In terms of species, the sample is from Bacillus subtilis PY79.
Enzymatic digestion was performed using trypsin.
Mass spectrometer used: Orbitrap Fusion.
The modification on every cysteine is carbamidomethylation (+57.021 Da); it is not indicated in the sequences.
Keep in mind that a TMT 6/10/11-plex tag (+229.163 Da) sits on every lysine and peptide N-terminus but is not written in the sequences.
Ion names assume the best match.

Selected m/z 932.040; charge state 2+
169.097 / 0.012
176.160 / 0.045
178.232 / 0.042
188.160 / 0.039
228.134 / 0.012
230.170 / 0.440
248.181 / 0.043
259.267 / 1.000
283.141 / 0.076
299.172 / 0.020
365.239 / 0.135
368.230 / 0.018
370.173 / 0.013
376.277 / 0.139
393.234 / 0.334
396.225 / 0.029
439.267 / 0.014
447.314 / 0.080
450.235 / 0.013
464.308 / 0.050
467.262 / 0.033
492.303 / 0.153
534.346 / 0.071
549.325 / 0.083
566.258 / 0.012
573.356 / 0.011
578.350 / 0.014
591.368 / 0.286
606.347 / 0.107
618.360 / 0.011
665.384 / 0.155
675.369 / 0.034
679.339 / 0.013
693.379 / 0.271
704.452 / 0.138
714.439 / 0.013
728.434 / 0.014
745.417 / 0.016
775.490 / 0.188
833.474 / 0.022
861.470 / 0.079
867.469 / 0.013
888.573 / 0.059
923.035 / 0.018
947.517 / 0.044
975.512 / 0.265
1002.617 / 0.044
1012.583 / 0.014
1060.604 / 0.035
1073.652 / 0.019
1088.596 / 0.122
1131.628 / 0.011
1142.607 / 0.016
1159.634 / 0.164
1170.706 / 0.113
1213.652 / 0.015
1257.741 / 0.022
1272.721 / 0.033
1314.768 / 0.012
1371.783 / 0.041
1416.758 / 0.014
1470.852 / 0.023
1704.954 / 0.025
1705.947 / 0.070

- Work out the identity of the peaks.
  376.28 = y1+, 447.31 = y2+, 534.35 = y3+, 591.37 = y4+, 704.45 = y5+, 775.49 = y6+, 888.57 = y7+, 1002.62 = y8+, 1073.65 = y9+, 1170.71 = y10+, 1257.74 = y11+, 1314.77 = y12+, 1371.78 = y13+, 1470.85 = y14+, 393.23 = b1+, 492.30 = b2+, 549.33 = b3+, 606.35 = b4+, 693.38 = b5+, 861.47 = b7+, 975.51 = b8+, 1088.60 = b9+, 1159.63 = b10+, 1272.72 = b11+, 573.36 = y4-H2O+, 675.37 = b5-H2O+, 1142.61 = b10-NH3+, 365.24 = a1+, 464.31 = a2+, 578.35 = a4+, 665.38 = a5+, 833.47 = a7+, 947.52 = a8+, 1060.60 = a9+, 923.04 = prec-H2O++, 169.10 = int(PA), 228.13 = int(NI), 283.14 = int(PAN), 299.17 = int(ANI), 370.17 = int(SPAN), 396.23 = int(PANI), 467.26 = int(PANIA), 230.17 = intact tag

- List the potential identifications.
  - YVGGSPANIAIGSAK - 99%